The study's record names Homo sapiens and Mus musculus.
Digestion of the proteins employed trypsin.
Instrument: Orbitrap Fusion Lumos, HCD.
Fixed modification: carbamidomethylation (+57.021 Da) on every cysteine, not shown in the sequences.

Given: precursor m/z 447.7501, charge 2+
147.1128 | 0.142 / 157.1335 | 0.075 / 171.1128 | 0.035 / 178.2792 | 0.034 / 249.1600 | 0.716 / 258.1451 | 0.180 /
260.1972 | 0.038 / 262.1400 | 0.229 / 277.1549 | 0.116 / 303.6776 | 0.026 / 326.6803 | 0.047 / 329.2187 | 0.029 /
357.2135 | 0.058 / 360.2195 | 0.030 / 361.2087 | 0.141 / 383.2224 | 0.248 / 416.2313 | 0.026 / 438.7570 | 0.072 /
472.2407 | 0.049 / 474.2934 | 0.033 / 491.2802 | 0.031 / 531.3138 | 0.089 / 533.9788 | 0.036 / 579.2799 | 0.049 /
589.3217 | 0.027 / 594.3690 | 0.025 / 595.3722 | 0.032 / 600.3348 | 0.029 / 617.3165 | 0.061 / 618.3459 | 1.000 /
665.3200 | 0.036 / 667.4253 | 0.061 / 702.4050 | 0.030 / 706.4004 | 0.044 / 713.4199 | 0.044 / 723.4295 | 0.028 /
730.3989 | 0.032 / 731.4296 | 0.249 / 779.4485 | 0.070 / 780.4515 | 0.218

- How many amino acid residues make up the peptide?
  The peptide has 8 residues.

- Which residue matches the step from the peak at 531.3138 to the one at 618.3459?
  Peak-to-peak difference 87.0321; matches serine (S), residue mass 87.0320.

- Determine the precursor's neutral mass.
  Mass (neutral) 893.486 Da, computed as (m/z − 1.00728) × 2.

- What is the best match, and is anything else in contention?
  YLSGLVDK (99%)

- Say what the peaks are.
  y(1): 147.1128
int GL: 171.1128
a(2): 249.1600
int LSG: 258.1451
y(2): 262.1400
b(2): 277.1549
y(7)-H2O++: 357.2135
y(3): 361.2087
y(4): 474.2934
y(5): 531.3138
y(6)-H2O: 600.3348
y(6): 618.3459
y(7)-H2O: 713.4199
y(7): 731.4296

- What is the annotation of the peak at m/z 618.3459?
  The ion observed at m/z 618.3459 is y(6). It represents the last 6 residues (SGLVDK), charge 1+.

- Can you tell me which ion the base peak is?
  m/z 618.3459 is labelled y(6), which refers to the last 6 residues (SGLVDK), charge 1+.

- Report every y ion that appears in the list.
  y1, y2, y3, y4, y5, y6 and y7.

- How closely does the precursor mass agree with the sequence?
  Against the calculated m/z of 447.7502, the error is -0.2 ppm.